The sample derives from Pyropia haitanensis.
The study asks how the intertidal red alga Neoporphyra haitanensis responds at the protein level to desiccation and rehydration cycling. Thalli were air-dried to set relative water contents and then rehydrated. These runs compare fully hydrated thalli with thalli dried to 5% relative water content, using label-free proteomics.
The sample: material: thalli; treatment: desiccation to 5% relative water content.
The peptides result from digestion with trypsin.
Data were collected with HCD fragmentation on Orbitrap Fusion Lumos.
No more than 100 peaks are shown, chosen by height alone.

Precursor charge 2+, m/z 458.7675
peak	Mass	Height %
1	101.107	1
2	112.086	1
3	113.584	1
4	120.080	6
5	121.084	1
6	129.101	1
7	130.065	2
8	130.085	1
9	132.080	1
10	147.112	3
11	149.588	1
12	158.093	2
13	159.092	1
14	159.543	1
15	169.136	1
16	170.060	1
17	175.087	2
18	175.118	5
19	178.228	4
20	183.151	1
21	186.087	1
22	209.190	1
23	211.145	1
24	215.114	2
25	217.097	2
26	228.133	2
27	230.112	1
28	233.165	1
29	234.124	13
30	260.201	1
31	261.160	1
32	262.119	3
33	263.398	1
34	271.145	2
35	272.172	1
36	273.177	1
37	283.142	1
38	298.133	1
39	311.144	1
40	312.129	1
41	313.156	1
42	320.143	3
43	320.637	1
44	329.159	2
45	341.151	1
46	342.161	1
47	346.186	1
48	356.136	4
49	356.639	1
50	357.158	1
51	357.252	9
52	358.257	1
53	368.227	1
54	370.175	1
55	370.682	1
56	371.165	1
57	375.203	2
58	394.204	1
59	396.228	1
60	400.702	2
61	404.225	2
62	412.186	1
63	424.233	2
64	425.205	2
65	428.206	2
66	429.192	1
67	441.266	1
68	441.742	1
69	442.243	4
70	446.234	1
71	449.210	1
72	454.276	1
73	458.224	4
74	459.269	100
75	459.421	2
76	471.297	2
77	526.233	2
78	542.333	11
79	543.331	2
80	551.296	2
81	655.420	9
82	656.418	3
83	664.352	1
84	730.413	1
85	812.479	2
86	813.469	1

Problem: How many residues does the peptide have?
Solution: 8 residues long.

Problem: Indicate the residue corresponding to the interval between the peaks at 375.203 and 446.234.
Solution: Delta = 71.031; match: alanine (A) (residue mass 71.037).

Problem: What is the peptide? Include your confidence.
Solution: NFLANPLK (confident, 99%)

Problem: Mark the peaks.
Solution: 101.11 -> immonium K; 120.08 -> immonium F; 121.08 -> immonium F M+1; 129.10 -> y1-H2O; 130.09 -> y1-NH3; 147.11 -> y1; 234.12 -> a2; 260.20 -> y2; 262.12 -> b2; 283.14 -> internal ANP; 357.25 -> y3; 358.26 -> y3 M+1; 375.20 -> b3; 396.23 -> internal LANP; 446.23 -> b4; 454.28 -> y4-NH3; 471.30 -> y4; 542.33 -> y5; 543.33 -> y5 M+1; 655.42 -> y6; 656.42 -> y6 M+1

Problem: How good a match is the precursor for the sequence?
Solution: Using the theoretical m/z of 458.7662, one obtains an error of +2.9 ppm.